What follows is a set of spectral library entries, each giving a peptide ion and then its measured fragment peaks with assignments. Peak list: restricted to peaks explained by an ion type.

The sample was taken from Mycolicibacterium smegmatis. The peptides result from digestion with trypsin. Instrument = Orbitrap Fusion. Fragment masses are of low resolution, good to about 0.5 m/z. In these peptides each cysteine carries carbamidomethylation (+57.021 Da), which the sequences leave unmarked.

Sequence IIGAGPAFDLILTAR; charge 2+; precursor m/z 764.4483
  157.1:9.8% <y1-H2O>
  175.1:23.0% <y1>
  199.3:100.0% <a2>
  227.1:32.0% <b2>
  284.2:51.8% <b3>
  327.3:13.0% <a4>
  347.2:15.1% <y3>
  384.3:10.0% <a5>
  460.3:25.8% <y4>
  558.9:32.2% <y10 2+>
  573.3:26.2% <y5>
  574.3:10.2% <y5 iso1>
  642.5:10.2% <y13-H2O 2+>
  686.5:54.9% <y6>
  687.4:9.6% <y6 iso1>
  801.5:44.8% <y7>
  802.5:15.8% <y7 iso1>
  948.6:52.0% <y8>
  949.5:16.9% <y8 iso1>
  1019.6:19.8% <y9>
  1116.7:74.7% <y10>
  1117.7:23.8% <y10 iso1>
  1173.8:77.1% <y11>
  1174.7:25.3% <y11 iso1>
  1244.7:15.3% <y12>
  1301.8:95.7% <y13>
  1302.7:41.9% <y13 iso1>
Est. probability: 0.99

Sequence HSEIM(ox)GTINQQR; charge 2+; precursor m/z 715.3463
  175.1:51.6% <y1>
  197.2:37.0% <a2>
  225.1:100.0% <b2>
  336.2:21.5% <b3-H2O>
  354.2:38.2% <b3>
  431.2:16.9% <y3>
  439.3:36.1% <a4>
  467.2:29.9% <b4>
  545.3:23.4% <y4>
  658.5:18.6% <y5>
  706.4:56.1% <parent-H2O 2+>
  816.4:55.8% <y7>
  817.4:19.8% <y7 iso1>
  963.6:26.8% <y8>
  1076.6:17.5% <y9>
  1205.6:24.9% <y10>
  1292.7:36.1% <y11>
Est. probability: 0.99

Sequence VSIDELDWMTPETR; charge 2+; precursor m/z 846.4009
  159.1:40.9% <imm. W>
  175.1:56.5% <y1>
  187.2:38.9% <b2>
  276.1:37.2% <y2>
  415.2:25.1% <b4>
  485.2:19.2% <y4-NH3>
  502.3:81.3% <y4>
  503.3:24.2% <y4 iso1>
  603.4:60.1% <y5>
  734.4:61.7% <y6>
  920.4:100.0% <y7>
  921.4:28.5% <y7 iso1>
  1035.4:77.5% <y8>
  1036.4:38.5% <y8 iso1>
  1148.5:43.3% <y9>
  1277.6:23.5% <y10>
  1392.7:33.1% <y11>
  1393.6:21.2% <y11 iso1>
Est. probability: 0.99